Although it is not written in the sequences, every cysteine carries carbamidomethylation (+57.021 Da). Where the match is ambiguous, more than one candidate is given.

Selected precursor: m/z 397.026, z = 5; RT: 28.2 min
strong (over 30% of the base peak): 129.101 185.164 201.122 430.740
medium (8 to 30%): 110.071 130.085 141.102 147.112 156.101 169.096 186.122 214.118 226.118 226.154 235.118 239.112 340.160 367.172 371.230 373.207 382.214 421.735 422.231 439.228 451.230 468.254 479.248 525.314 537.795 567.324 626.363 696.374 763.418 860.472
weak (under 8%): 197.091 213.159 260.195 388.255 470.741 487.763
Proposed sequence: DIKPQNVLVNPHTHQLK
Confidence: 0.99
PTMs: none; Chemical formula: C88H145N27O25; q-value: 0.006; Neutral mass: 1980.094 Da
Fragment assignments:
- Imm-H, 110.07
- y1-H2O, 129.10
- y1-NH3, 130.09
- y1, 147.11
- internal-VL-CO, 185.16
- internal-NV-CO, 186.12
- a2, 201.12
- internal-VL, 213.16
- internal-NV, 214.12
- internal-PQ, 226.12
- internal-KP, 226.15
- internal-PH, 235.12
- internal-HT, 239.11
- y2, 260.20
- internal-PQN, 340.16
- internal-THQ, 367.17
- y3-NH3, 371.23
- y6-H2O²⁺, 373.21
- y6²⁺, 382.21
- y3, 388.26
- y7-H2O²⁺, 421.74
- y7-NH3²⁺, 422.23
- y7²⁺, 430.74
- internal-PQNV, 439.23
- internal-KPQN, 468.25
- y8-NH3²⁺, 479.25
- y8²⁺, 487.76
- y4, 525.31
- y5, 626.36
- b6, 696.37
- y6, 763.42
- y7, 860.47

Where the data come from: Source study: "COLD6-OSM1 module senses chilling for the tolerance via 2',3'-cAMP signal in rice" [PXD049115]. Sampled organism(s): Oryza sativa. Recorded for this sample: material: seedling; genotype: COLD6ind-GFP transgenic; treatment: chilling 4 °C; time: 1 h chilling, three-leaf stage; extract: anti-GFP co-immunoprecipitation. Cleavage enzyme: trypsin. MS2 spectra: HCD, acquired on Orbitrap Fusion Lumos.